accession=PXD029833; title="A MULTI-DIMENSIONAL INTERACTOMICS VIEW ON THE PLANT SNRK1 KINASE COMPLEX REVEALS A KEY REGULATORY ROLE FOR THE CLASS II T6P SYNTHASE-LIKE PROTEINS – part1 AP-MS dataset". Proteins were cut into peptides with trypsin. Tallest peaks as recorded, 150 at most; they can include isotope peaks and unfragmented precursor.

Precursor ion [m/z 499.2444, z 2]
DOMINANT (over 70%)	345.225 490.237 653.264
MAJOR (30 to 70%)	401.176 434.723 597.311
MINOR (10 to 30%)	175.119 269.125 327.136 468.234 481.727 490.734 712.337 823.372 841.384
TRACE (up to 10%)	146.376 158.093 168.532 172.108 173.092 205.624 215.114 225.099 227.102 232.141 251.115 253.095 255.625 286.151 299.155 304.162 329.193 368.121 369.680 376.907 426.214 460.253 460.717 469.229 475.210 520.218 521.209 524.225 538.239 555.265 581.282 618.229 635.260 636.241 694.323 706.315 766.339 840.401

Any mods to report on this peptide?
No, none.

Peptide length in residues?
The peptide has 8 residues.

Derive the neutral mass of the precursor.
With 1.00728 as the proton mass, (m/z − 1.00728) × 2 = 996.474 Da.

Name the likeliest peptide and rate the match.
ERDHDLGR, 99%

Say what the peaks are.
158.09 = y1-NH3; 175.12 = y1; 215.11 = y2-NH3; 225.10 = internal DH-CO; 232.14 = y2; 253.10 = internal DH; 269.13 = b2-NH3; 286.15 = b2; 327.14 = b5++; 345.23 = y3; 368.12 = internal DHD; 401.18 = b3; 426.21 = y7-NH3++; 434.72 = y7++; 460.25 = y4; 490.24 = precursor-H2O++; 521.21 = b4-NH3; 524.23 = internal RDHD; 538.24 = b4; 597.31 = y5; 635.26 = b5-H2O; 636.24 = b5-NH3; 653.26 = b5; 694.32 = y6-H2O; 712.34 = y6; 823.37 = b7